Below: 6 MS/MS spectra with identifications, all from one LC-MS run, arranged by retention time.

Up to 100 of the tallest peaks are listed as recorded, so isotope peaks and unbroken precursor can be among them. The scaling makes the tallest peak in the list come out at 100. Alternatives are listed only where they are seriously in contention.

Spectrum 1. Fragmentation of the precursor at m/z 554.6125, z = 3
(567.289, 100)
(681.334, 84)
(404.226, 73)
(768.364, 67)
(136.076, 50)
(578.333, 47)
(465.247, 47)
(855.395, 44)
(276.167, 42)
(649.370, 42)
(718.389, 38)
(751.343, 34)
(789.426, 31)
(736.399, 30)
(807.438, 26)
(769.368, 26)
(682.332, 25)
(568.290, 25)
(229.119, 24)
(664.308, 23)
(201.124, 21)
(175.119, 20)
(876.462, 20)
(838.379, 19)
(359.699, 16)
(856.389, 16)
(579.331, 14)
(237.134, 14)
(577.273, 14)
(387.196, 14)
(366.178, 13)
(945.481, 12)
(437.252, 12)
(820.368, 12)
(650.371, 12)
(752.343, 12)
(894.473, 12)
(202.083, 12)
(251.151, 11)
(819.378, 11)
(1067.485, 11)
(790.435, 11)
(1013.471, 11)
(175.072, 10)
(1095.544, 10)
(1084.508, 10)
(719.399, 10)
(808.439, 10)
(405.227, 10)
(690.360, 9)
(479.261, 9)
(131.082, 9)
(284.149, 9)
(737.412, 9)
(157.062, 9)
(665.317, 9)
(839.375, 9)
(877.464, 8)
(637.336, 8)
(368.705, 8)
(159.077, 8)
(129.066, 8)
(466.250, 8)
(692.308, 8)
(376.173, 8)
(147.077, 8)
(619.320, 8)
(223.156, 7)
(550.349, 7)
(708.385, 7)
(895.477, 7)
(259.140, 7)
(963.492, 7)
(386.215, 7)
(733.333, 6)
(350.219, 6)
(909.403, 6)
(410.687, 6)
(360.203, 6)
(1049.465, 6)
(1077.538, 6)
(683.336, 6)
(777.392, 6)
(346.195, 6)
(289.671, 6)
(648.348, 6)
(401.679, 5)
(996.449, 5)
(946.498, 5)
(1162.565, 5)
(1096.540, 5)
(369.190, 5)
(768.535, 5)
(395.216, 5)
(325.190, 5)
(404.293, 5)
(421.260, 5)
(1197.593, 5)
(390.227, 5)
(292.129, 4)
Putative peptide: VEVHIASASSNYQTR, almost certain
Matched peaks:
131.082	internal-AS-CO
136.076	imm. Y
147.077	internal-SS-CO
157.062	internal-SS-H2O
159.077	internal-AS
175.072	internal-SS
175.119	y1
201.124	a2
202.083	internal-SN
223.156	internal-HI-CO
229.119	b2
237.134	internal-VH
251.151	internal-HI
259.140	y2-NH3
276.167	y2
284.149	y4^2
289.671	b5^2
292.129	internal-YQ
325.190	b6^2
350.219	internal-VHI
359.699	b7-H2O^2
360.203	b7-H2O^2 isotope
366.178	internal-EVH
368.705	b7^2
376.173	y6-NH3^2
386.215	y3-H2O
387.196	y3-NH3
395.216	b8-H2O^2
404.226	y3
405.227	y3 isotope
421.260	internal-VHIA
437.252	a4
465.247	b4
466.250	b4 isotope
479.261	internal-EVHI
567.289	y4
568.290	y4 isotope
578.333	b5
579.331	b5 isotope
649.370	b6
650.371	b6 isotope
664.308	y5-NH3
665.317	y5-NH3 isotope
681.334	y5
682.332	y5 isotope
683.336	y5 2nd isotope
718.389	b7-H2O
719.399	b7-H2O isotope
736.399	b7
751.343	y6-NH3
752.343	y6-NH3 isotope
768.364	y6
769.368	y6 isotope
789.426	b8-H2O
790.435	b8-H2O isotope
807.438	b8
808.439	b8 isotope
838.379	y7-NH3
855.395	y7
876.462	b9-H2O
877.464	b9-H2O isotope
894.473	b9
895.477	b9 isotope
909.403	y8-NH3
963.492	b10-H2O
996.449	y9-NH3
1013.471	y9
1067.485	y10-NH3
1077.538	b11-H2O
1084.508	y10
1095.544	b11
1096.540	b11 isotope
1197.593	y11

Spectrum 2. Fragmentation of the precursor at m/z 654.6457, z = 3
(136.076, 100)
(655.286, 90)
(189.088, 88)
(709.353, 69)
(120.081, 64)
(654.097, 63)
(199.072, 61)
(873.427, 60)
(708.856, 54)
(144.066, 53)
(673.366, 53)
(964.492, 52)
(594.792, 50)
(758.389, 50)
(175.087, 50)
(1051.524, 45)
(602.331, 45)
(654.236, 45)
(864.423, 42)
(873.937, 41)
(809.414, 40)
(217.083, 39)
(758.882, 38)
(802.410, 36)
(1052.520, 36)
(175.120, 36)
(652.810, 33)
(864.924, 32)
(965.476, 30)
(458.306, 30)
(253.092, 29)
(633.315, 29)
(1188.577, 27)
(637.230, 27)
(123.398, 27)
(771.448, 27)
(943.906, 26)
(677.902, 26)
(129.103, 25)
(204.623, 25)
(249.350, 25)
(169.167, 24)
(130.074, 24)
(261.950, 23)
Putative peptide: DTETVIDHSGNGYDGIIR, highly likely
Matched peaks:
136.076	imm. Y
175.120	y1
189.088	a2
199.072	b2-H2O
217.083	b2
253.092	internal-DH
458.306	y4
594.792	y11^2
708.856	y13^2
709.353	y13^2 isotope
758.389	y14^2
864.423	y16-H2O^2
864.924	y16-H2O^2 isotope
873.427	y16^2
964.492	y9
1051.524	y10
1052.520	y10 isotope
1188.577	y11

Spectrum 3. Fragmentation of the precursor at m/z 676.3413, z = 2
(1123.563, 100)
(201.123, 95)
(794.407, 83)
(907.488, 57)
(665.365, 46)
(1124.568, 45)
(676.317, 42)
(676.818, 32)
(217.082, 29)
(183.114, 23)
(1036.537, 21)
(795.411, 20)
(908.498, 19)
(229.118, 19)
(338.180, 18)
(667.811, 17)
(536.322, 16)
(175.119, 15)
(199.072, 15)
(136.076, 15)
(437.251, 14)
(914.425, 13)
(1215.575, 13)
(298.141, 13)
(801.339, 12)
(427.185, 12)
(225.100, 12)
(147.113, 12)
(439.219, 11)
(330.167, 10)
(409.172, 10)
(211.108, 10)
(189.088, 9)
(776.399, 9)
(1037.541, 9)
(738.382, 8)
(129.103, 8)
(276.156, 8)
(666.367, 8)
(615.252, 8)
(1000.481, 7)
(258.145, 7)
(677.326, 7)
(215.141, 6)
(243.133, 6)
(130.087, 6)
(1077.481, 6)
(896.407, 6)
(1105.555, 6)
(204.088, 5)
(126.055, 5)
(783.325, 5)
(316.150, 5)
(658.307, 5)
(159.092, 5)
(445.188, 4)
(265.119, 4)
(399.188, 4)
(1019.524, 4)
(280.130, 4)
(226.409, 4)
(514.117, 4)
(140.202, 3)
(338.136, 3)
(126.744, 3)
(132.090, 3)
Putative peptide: EVSELEEVVYR, almost certain
Matched peaks:
136.076	imm. Y
175.119	y1
189.088	internal-SE-CO
199.072	internal-SE-H2O
201.123	a2
211.108	b2-H2O
215.141	internal-EL-CO
217.082	internal-SE
229.118	b2
243.133	internal-EL
298.141	b3-H2O
316.150	b3
330.167	internal-SEL
338.180	y2
427.185	b4-H2O
437.251	y3
445.188	b4
536.322	y4
665.365	y5
666.367	y5 isotope
776.399	y6-H2O
794.407	y6
795.411	y6 isotope
907.488	y7
908.498	y7 isotope
1036.537	y8
1037.541	y8 isotope
1105.555	y9-H2O
1123.563	y9
1124.568	y9 isotope
Apparently also in the isolation window: HSQFDWIYEK (2+, m/z 676.82): y1 147.113, b2 225.100, y2 276.156, y3 439.219, b5 615.252, y5 738.382, y7 1000.481, b8 1077.481, y9 1215.575

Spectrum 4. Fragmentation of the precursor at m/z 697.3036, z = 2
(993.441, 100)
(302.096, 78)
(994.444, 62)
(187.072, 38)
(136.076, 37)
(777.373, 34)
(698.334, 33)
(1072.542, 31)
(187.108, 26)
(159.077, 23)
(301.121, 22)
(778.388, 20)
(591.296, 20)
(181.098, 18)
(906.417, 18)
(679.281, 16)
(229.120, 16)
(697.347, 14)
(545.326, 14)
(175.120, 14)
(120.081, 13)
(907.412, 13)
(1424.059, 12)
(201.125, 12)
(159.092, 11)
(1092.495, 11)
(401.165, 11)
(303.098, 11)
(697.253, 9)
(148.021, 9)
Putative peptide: DADVSEWTWER, almost certain
Matched peaks:
159.077	a2
159.092	imm. W
175.120	y1
187.072	b2
187.108	internal-VS
302.096	b3
303.098	b3 isotope
401.165	b4
591.296	y4
777.373	y5
906.417	y6
993.441	y7
994.444	y7 isotope
1092.495	y8

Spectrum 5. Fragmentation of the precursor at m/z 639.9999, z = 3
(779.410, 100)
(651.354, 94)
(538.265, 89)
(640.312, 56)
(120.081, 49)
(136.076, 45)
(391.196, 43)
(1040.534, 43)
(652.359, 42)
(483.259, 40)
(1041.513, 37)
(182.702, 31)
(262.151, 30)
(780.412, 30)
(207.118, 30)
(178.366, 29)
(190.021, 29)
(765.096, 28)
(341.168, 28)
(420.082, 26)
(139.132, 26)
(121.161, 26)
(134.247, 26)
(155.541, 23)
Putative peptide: VPVLQDTETGVQIFESR, highly likely
Matched peaks:
120.081	imm. F
262.151	y2
391.196	y3
538.265	y4
651.354	y5
652.359	y5 isotope
779.410	y6
780.412	y6 isotope
1040.534	b10

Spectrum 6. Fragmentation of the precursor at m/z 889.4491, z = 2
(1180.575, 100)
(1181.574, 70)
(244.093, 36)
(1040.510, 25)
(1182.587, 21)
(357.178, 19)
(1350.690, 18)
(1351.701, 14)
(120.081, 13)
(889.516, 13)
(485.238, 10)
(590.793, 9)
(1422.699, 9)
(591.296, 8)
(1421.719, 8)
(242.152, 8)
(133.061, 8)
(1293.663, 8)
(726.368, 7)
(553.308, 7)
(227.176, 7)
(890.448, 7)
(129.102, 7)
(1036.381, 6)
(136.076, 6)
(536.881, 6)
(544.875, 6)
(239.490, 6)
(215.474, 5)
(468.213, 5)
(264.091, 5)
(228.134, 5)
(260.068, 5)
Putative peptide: DQLAGLPQSFFNAVDR, highly likely
Matched peaks:
120.081	imm. F
242.152	internal-QL
244.093	b2
357.178	b3
468.213	b5-NH3
485.238	b5
590.793	y10^2
591.296	y10^2 isotope
1040.510	b10-NH3
1180.575	y10
1181.574	y10 isotope
1182.587	y10 2nd isotope
1293.663	y11
1350.690	y12
1351.701	y12 isotope
1421.719	y13

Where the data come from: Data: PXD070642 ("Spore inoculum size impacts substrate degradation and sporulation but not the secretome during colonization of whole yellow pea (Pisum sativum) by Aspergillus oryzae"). Organisms in this study: Lathyrus oleraceus and Aspergillus oryzae RIB40. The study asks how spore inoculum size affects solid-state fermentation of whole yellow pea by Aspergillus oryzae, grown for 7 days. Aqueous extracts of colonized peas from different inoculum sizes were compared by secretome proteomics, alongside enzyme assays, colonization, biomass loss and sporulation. Aqueous extracts of colonized peas; SDC lysis, TCEP/CAA reduction-alkylation, Lys-C/trypsin digestion, C18 cleanup; nanoLC C18 85 min gradient, Orbitrap Exploris 480 DDA HCD, technical triplicates. The protease used was trypsin. Instrument for these spectra: Orbitrap Exploris 480.